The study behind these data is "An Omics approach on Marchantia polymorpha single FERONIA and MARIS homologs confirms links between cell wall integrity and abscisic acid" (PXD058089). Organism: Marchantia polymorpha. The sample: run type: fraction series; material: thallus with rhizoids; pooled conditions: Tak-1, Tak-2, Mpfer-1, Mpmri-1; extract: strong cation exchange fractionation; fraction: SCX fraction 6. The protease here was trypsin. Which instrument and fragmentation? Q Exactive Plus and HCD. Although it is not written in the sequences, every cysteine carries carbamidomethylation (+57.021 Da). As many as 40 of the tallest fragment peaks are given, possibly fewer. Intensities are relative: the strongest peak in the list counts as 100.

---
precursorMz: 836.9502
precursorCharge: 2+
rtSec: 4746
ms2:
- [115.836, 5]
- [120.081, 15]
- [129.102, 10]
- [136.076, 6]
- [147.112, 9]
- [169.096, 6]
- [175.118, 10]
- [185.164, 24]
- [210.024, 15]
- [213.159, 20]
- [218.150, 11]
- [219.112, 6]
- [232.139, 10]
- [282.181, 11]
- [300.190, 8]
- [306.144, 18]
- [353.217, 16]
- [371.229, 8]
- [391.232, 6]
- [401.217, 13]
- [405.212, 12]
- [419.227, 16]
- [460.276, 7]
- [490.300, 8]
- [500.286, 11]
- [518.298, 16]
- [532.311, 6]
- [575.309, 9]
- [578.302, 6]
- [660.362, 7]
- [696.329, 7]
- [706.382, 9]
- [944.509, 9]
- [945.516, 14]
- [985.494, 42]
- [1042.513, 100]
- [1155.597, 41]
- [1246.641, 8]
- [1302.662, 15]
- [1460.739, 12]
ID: VLSAFLGPNQADIEAK
Conf.: 0.99
Chemical formula: C75H121N19O24; Precursor mass error: +1.6 ppm; Share of listed intensity explained: 75%; Cleavages seen: 10 of 15; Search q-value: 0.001; Neutral mass: 1671.886 Da; Termini: one end was not made by the enzyme
What each peak is: 120.081 = F immonium | 129.102 = y1-18 | 147.112 = y1 | 185.164 = a2 | 213.159 = b2 | 218.150 = y2 | 219.112 = internal AF | 282.181 = b3-18 | 300.190 = b3 | 306.144 = internal SAF | 353.217 = b4-18 | 371.229 = b4 | 419.227 = internal LSAF | 460.276 = y4 | 490.300 = a5 | 500.286 = b5-18 | 518.298 = b5 | 575.309 = y5 | 578.302 = y11^2 | 985.494 = y9 | 1042.513 = y10 | 1155.597 = y11 | 1302.662 = y12 | 1460.739 = y14